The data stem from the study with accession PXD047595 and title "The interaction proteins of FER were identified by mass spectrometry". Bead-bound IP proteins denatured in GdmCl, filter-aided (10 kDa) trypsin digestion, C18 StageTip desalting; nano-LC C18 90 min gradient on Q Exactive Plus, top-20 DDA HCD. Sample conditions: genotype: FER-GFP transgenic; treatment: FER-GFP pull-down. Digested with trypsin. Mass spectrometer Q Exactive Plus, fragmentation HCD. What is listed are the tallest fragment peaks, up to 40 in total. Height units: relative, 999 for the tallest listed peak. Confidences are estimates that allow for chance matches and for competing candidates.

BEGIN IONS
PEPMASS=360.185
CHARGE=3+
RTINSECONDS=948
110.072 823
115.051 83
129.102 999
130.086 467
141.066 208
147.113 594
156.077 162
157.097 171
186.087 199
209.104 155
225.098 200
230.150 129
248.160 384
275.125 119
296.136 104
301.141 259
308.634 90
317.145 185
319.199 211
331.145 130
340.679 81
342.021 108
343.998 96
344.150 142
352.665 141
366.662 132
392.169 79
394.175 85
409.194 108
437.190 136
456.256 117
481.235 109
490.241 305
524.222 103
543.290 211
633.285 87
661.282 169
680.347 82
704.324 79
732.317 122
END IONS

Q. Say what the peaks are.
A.
y1	147.113
y2	248.160
y3	319.199
y4	456.256
y5	543.290
y6	680.347
y6²⁺	340.679
y10²⁺	490.241
b2	157.097
y1-NH3	130.086
y2-H2O	230.150
y10-H2O²⁺	481.235
a2	129.102
int(GG)	115.051
int(AN)	186.087
int(HA)	209.104
int(HS)	225.098
int(SHA)	296.136
imm(H)	110.072

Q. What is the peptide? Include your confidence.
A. {"VGGANHSHATK": 0.99}

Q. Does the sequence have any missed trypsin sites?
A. Zero.